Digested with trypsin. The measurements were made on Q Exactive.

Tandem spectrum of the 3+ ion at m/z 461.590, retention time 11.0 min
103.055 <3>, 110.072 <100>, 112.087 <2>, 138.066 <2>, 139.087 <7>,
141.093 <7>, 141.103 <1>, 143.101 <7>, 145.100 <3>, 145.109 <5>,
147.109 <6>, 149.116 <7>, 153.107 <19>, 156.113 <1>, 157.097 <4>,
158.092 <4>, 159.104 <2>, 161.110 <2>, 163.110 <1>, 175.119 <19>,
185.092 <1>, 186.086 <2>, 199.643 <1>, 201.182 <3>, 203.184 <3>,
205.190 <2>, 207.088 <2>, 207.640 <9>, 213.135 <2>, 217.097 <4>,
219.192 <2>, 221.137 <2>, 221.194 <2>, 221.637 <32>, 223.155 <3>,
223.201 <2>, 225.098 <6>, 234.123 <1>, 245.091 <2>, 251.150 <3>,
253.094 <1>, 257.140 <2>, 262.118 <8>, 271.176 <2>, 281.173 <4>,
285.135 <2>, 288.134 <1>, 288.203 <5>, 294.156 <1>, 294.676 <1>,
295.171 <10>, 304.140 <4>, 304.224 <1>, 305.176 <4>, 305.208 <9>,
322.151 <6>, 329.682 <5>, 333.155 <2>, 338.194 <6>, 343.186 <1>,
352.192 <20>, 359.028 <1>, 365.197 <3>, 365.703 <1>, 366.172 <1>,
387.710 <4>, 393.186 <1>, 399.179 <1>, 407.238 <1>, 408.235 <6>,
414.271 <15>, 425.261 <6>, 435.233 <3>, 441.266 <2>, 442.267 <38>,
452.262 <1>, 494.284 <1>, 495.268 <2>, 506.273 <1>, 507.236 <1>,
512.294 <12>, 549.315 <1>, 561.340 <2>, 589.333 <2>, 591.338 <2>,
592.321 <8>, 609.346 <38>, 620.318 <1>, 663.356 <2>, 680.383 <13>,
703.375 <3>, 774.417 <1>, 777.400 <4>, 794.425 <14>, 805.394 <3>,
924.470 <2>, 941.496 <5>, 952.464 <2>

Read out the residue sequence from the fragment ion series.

The precursor at m/z 461.590 with charge 3+ has a neutral mass of 1381.748 Da.

From the C-terminus, the y series, with water plus one proton (19.018) as its origin:
y1 175.119: +156.101 = R
y2 288.203: +113.084 = L/I
y3 425.261: +137.058 = H
y4 512.294: +87.033 = S
y5 609.346: +97.052 = P
y6 680.383: +71.037 = A
y7 794.425: +114.042 = N
y8 941.496: +147.071 = F
From the final y ion to the full peptide (MH+): 441.26 = H with the terminal +304.21

b series read N-terminus first; origin at a proton (1.007):
b1 442.267: +441.260 = H with the terminal +304.21
b2 589.333: +147.066 = F
b3 703.375: +114.042 = N
b4 774.417: +71.042 = A

Answer: the peptide is (+304.21)-HFNAPSHIR, with calculated mass 1381.752 Da. The steps do not tell L from I, so the letters chosen there are not shown by the ladders.

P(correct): 0.99
Matched peaks: y1 175.119, y2 288.203, y3 425.261, y3(2+) 213.135, y4 512.294, y5 609.346, y5(2+) 305.176, y6 680.383, y7 794.425, y8 941.496, b1 442.267, b1(2+) 221.637, b2 589.333, b2(2+) 295.171, b3 703.375, b3(2+) 352.192, b4 774.417, b4(2+) 387.710, y1-NH3 158.092, y2-NH3 271.176, y3-NH3 408.235, y4-H2O 494.284, y4-NH3 495.268, y5-H2O 591.338, y5-NH3 592.321, y6-NH3 663.356, y7-NH3 777.400, y8-NH3 924.470, b3-H2O(2+) 343.186, a1 414.271, a2 561.340, internal-PS-CO 157.097, internal-PS 185.092, internal-NA 186.086, internal-SH-H2O 207.088, internal-HI-CO 223.155, internal-SH 225.098, internal-FN-CO 234.123, internal-HI 251.150, internal-FN 262.118, internal-PSH-H2O 304.140, internal-PSH 322.151, internal-FNA 333.155, internal-APSH 393.186, internal-PSHI 435.233, imm(H) 110.072, imm(R-NH3) 112.087